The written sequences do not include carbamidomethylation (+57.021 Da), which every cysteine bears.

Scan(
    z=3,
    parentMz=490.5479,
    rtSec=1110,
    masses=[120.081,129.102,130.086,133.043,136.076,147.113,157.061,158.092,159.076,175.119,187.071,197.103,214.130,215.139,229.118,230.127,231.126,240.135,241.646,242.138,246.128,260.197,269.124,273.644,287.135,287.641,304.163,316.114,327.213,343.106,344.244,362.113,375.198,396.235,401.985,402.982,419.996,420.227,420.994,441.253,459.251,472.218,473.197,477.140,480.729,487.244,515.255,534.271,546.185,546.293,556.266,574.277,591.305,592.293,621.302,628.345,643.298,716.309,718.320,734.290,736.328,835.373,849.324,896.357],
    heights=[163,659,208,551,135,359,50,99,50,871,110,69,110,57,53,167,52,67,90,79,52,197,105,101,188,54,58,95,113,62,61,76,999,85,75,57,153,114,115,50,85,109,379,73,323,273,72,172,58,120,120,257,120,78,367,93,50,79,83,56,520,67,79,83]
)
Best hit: GRLCSCDSNCIK
How sure: firm, 99%
Mods: only the fixed ones | Molecular formula: C55H96N20O21S3 | Calculated monoisotopic mass: 1468.6221 Da | Precursor error: -0.2 ppm | Bond coverage: 10 of 11 | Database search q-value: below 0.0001 | Protein match: Proteoglycan 4b (prg4b, A0A8C4IS11) | Protein positions: 76-87 | Taxon: Dicentrarchus labrax
Peak labels: y1 = 147.113 | y2 = 260.197 | y3 = 420.227 | y4 = 534.271 | y5 = 621.302 | y6 = 736.328 | y7 = 896.357 | b2 = 214.130 | b3 = 327.213 | b4 = 487.244 | b5 = 574.277 | b5++ = 287.641 | y1-H2O = 129.102 | y1-NH3 = 130.086 | y6-H2O = 718.320 | b2-NH3 = 197.103 | b5-H2O = 556.266 | a4 = 459.251 | SNC internal = 362.113 | CDSN internal = 477.140 | imm C(cam) = 133.043

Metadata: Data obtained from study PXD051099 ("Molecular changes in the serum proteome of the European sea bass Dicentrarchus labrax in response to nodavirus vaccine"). organism=Dicentrarchus labrax. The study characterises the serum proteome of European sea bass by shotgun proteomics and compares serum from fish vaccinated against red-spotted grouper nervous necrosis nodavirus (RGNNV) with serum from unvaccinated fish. Recorded for this sample: material: blood serum. Proteins were cut into peptides with trypsin. Instrument | Orbitrap Exploris 480.